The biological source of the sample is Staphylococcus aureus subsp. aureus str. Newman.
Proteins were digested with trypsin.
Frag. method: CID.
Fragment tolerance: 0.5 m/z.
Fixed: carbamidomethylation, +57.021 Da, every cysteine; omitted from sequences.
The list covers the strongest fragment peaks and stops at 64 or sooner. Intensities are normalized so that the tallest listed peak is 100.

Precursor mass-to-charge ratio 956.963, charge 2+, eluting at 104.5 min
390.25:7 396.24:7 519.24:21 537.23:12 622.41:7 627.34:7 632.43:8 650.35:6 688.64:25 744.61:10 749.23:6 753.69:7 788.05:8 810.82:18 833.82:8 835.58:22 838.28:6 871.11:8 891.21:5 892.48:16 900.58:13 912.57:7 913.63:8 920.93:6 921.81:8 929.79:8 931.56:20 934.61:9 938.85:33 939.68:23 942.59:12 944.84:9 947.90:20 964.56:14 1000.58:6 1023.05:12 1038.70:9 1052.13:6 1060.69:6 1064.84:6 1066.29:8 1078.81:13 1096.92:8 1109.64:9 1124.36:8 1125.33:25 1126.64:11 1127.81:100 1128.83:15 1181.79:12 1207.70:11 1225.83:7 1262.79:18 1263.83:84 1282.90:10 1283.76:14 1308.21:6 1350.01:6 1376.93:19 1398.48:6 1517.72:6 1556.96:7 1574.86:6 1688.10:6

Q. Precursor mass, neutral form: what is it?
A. Take the m/z, subtract 1.00728, multiply what remains by 2, and you get 1911.911 Da.

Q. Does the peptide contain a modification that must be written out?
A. Yes, specifically a heavy SILAC label on K6 and a heavy SILAC label on K15.

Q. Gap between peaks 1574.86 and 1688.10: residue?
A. The spacing comes out at 113.24. That corresponds to leucine or isoleucine (L/I), residue mass 113.08.

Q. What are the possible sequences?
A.
1. EYDEIK(+8.01)YEFYEGIAK(+8.01), probability 99%

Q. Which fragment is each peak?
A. 396.24 (y4), 688.64 (y6), 835.58 (y7), 964.56 (y8), 1127.81 (y9), 1263.83 (y10), 1376.93 (y11), 753.69 (y12²⁺), 892.48 (y14²⁺), 537.23 (b4), 650.35 (b5), 1078.81 (b8), 1225.83 (b9), 1517.72 (b11), 1574.86 (b12), 788.05 (b12²⁺), 1688.10 (b13), 1109.64 (y9-H2O), 744.61 (y12-H2O²⁺), 390.25 (b3-H2O), 519.24 (b4-H2O), 632.43 (b5-H2O), 931.56 (b7-H2O), 1060.69 (b8-H2O), 1207.70 (b9-H2O), 1556.96 (b12-H2O), 622.41 (a5), 1128.83 (y9 isotope)

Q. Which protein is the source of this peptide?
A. 1,4-dihydroxy-2-naphthoyl-CoA synthase (menB, Q99V48), residues 11 to 25.

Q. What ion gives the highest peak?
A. The ion observed at m/z 1127.81 is y9. It represents the last 9 residues (YEFYEGIAK), charge 1+.

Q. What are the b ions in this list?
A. b4, b5, b8, b9, b11, b12 and b13.

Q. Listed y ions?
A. y4, y6, y7, y8, y9, y10, y11, y12 and y14.